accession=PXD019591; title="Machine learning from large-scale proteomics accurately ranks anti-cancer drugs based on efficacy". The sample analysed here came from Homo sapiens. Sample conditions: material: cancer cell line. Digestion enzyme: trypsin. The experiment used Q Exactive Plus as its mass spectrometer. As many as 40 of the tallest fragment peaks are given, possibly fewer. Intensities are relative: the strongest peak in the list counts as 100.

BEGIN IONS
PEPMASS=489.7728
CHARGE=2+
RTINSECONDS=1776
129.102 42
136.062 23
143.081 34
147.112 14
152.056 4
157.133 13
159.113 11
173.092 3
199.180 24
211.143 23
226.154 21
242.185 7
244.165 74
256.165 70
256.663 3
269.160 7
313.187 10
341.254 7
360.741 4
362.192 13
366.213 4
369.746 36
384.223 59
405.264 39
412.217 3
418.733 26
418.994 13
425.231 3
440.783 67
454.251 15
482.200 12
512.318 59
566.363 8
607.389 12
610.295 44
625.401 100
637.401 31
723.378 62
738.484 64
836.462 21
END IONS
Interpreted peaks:
* 147.112 = y1
* 244.165 = y2
* 482.200 = y4
* 610.295 = y5
* 723.378 = y6
* 362.192 = y6++
* 836.462 = y7
* 418.733 = y7++
* 454.251 = y8++
* 143.081 = b2
* 256.165 = b3
* 129.102 = y1-H2O
* 226.154 = y2-H2O
* 313.187 = y3-H3PO4
* 384.223 = y4-H3PO4
* 512.318 = y5-H3PO4
* 256.663 = y5-H3PO4++
* 625.401 = y6-H3PO4
* 738.484 = y7-H3PO4
* 369.746 = y7-H3PO4++
* 405.264 = y8-H3PO4++
* 637.401 = b7-H3PO4
* 440.783 = parent-H3PO4++
* 242.185 = int LK
Proposed sequence: AALLKAS[Phospho]PK
Posterior probability: 99%
Elemental formula: C41H76N11O14P
Theoretical neutral mass: 977.5311 Da
Error: -0.0 ppm
Cleavages seen: 7 of 8
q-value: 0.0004
Order taken from the database: A6-S7